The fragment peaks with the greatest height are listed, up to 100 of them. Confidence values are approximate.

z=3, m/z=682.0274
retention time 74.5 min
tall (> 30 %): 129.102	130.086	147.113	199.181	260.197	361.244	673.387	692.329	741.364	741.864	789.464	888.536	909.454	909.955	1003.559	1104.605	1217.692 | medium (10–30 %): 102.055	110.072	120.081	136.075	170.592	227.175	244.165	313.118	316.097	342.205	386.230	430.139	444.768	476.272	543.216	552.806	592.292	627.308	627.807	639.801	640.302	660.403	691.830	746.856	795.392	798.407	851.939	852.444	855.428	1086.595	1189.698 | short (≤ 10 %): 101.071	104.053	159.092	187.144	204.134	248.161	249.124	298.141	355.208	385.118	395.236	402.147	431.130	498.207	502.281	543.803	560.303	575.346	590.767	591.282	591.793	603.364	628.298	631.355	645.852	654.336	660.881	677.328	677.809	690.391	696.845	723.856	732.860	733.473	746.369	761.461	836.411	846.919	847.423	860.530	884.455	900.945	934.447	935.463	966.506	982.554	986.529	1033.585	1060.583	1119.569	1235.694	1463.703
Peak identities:
  147.113 y1
  129.102 y1-H2O
  909.955 y16²⁺+i
  199.181 a2
  130.086 y1-NH3
  909.454 y16²⁺
  110.072 imm(H)
  852.444 y15²⁺+i
  136.075 imm(Y)
  851.939 y15²⁺
  795.392 y14²⁺
  342.205 b3
  227.175 b2
  746.369 y6
  355.208 y3
  934.447 y8
  101.071 imm(Q)
  631.355 y5
  900.945 y16-NH3²⁺
  982.554 b9
  104.053 imm(M)
Ranking:
1. LIDIARQTAQGMDYLHAK	confident, 99%
PTMs: none
Molecular formula: C89H146N26O27S
Calculated mass: 2043.0571 Da
Matched intensity: 28%
Bonds covered: 9 of 17
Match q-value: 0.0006
Neutral mass: 2043.060 Da
Probably mixed in: RLGYISVVDTLK/2 at m/z 682.40, with y2 260.197, y3 361.244, y4 476.272, b5 603.364, b6 690.391, b7 789.464, b9 1003.559, b10 1104.605, b11 1217.692

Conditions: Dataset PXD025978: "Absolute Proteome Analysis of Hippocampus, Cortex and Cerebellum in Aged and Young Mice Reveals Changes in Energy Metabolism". The sample was prepared from Mus musculus. Sample details: strain: C57BL/10J; extract: SDS lysate, MED FASP LysC and trypsin digest. Protein digestion was performed with trypsin. Instrument: Q Exactive HF (fragmentation by HCD).